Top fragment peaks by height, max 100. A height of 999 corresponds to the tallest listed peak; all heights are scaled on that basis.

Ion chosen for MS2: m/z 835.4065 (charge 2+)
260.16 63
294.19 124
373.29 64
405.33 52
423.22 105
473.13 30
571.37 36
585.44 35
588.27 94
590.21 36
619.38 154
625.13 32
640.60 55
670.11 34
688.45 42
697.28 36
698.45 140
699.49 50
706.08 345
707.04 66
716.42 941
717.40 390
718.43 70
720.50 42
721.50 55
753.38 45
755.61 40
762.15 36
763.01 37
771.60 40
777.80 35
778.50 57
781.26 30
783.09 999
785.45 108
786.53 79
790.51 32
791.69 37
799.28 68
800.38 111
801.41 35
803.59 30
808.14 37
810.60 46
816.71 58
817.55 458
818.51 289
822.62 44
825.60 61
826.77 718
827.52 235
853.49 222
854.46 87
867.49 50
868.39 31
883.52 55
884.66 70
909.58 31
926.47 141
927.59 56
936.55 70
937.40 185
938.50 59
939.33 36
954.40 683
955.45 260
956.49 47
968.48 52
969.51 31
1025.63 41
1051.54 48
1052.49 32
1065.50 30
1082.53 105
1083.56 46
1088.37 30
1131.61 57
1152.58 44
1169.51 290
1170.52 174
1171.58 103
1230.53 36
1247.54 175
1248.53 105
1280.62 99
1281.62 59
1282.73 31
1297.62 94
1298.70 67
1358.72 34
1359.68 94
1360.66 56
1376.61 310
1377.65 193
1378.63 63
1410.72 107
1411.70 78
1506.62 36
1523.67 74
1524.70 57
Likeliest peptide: C[+57.0215]VLQSNDHPPVEFK (prob. 0.99)
Mods: carbamidomethylation on C1
Molecular formula: C73H112N20O23S
Monoisotopic mass: 1668.7930 Da
Error: +3.3 ppm
Backbone bonds with an ion: 11 of 13
Peptide ends: one end was not made by the enzyme
Stretches of unproven order: C1-V2, P10-V11
Assignments:
260.16 b_2
294.19 y_2
373.29 b_3
423.22 y_3
571.37 b_5-NH3
588.27 b_5
619.38 y_5
698.45 y_6-H2O
706.08 y_12(2+)
716.42 y_6
717.40 y_6 M+1
799.28 b_7-H2O
800.38 b_7-NH3
801.41 b_7-NH3 M+1
817.55 b_7
818.51 b_7 M+1
826.77 precursor-H2O(2+)
853.49 y_7
854.46 y_7 M+1
926.47 a_8
937.40 b_8-NH3
938.50 b_8-NH3 M+1
954.40 b_8
955.45 b_8 M+1
968.48 y_8
969.51 y_8 M+1
1051.54 b_9
1052.49 b_9 M+1
1065.50 y_9-NH3
1082.53 y_9
1083.56 y_9 M+1
1152.58 y_10-NH3
1169.51 y_10
1170.52 y_10 M+1
1230.53 b_11-NH3
1247.54 b_11
1248.53 b_11 M+1
1280.62 y_11-NH3
1281.62 y_11-NH3 M+1
1297.62 y_11
1298.70 y_11 M+1
1358.72 b_12-H2O
1359.68 b_12-NH3
1360.66 b_12-NH3 M+1
1376.61 b_12
1377.65 b_12 M+1
1410.72 y_12
1411.70 y_12 M+1
1506.62 b_13-NH3
1523.67 b_13
1524.70 b_13 M+1

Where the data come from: Species of origin: Leishmania infantum. The protease used was trypsin. For these measurements the instrument was LTQ Orbitrap Velos and fragmentation was done by CID. Low-resolution MS/MS; allow 0.5 m/z on fragment masses.